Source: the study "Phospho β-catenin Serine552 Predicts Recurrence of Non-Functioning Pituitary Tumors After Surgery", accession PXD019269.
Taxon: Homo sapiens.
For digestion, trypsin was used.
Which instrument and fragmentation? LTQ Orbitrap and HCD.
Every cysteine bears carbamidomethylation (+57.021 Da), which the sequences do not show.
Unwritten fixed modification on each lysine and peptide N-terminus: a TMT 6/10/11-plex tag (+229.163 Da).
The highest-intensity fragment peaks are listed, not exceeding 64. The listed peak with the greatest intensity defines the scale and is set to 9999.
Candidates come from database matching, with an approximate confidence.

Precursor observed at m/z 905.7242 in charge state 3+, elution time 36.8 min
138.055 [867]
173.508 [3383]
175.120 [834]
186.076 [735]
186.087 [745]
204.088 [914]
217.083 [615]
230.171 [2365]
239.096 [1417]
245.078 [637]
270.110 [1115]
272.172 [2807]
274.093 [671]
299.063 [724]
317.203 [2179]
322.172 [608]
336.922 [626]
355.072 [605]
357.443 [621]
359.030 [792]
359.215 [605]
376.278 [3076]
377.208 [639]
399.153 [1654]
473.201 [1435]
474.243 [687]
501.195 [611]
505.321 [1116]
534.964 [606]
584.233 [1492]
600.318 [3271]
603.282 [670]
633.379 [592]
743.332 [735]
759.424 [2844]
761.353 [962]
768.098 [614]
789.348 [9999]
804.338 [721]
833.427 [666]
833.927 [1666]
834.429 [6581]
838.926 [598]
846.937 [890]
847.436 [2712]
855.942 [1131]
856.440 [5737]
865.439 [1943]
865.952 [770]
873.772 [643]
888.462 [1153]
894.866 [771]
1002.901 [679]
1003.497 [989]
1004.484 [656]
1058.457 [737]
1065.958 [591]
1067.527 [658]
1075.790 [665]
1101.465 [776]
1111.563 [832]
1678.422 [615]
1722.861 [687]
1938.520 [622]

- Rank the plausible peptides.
  EDEGEPGDEGQLEDEGS[Phospho]QEK (prob. 0.99)

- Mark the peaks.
  230.171 = tag ion | 270.110 = int(PGD) | 359.215 = b_1 | 376.278 = y_1 | 399.153 = int(EPGD) | 474.243 = b_2 | 505.321 = y_2 | 584.233 = int(PGDEGQ) | 603.282 = b_3 | 633.379 = y_3 | 759.424 = y_5-H3PO4 | 761.353 = a_5 | 789.348 = b_5 | 888.462 = y_6-H3PO4 | 1003.497 = y_7-H3PO4 | 1058.457 = b_8 | 1101.465 = y_7

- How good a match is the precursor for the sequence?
  The m/z should be 905.7235 in theory, so the error is +0.8 ppm.